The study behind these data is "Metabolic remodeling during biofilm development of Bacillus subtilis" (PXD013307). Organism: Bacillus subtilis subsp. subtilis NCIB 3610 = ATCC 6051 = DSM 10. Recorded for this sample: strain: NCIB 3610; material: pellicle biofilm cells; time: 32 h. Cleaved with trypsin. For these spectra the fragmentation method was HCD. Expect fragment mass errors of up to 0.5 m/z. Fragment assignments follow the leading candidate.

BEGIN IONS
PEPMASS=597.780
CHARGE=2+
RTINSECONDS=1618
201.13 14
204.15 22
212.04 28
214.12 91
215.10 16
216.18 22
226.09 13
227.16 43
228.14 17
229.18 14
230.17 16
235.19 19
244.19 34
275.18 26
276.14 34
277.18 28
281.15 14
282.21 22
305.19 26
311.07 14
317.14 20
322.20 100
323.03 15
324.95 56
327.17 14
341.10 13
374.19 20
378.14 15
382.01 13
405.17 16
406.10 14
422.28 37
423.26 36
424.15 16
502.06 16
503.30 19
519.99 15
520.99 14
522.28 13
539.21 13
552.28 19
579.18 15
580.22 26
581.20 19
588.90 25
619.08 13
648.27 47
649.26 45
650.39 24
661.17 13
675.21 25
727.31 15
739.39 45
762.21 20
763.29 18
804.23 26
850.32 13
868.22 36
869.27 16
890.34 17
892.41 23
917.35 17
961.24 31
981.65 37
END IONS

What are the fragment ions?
[(204.15, "y2"), (317.14, "y3"), (579.18, "y5"), (739.39, "y6"), (868.22, "y7"), (981.65, "y8"), (214.12, "b2"), (327.17, "b3"), (850.32, "y7-H2O or a7"), (588.90, "p-H2O++"), (869.27, "y7 M+1")]

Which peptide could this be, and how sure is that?
  VNIEC[+57.0215]DM[+15.9949]IGK - 99%

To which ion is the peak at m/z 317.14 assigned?
The peak at m/z 317.14 belongs to y3, i.e. the last 3 residues (IGK), charge 1+.

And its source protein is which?
Riboflavin synthase (ribE, P16440), residues 178 to 187.

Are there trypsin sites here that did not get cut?
There are none.